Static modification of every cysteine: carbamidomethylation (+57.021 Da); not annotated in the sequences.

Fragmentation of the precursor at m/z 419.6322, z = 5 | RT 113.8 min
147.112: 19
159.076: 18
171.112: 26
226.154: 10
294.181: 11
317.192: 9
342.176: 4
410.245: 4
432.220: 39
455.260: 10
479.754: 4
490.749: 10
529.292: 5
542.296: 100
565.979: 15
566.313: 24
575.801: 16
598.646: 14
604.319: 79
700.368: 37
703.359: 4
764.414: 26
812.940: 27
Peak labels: {"y1": 147.112, "y2": 294.181, "y7++": 479.754, "y8++": 529.292, "y11++": 700.368, "y12++": 764.414, "y13++": 812.940, "y13+++": 542.296, "y14+++": 565.979, "y15+++": 604.319, "b2": 171.112, "b9++": 455.260, "int(PK)": 226.154, "y14+++ 13C": 566.313}
Match: IGIDAPKDVQVHREEIFK (high, 99%)
Elemental formula: C94H152N26O28; Explained intensity: 77%; Bond coverage: 11 of 17; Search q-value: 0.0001; Protein: Translational regulator CsrA (csrA, Q88G93); Position in protein: 32-49; Species: Pseudomonas putida

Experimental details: The sample was prepared from Pseudomonas putida KT2440. Sample details: strain: PaW85 (KT2440 isogenic); material: whole cells; genotype: rluA deletion; medium: M9 glucose + casamino acids; time: mid-log phase. enzyme=trypsin. Spectra from LTQ Orbitrap XL.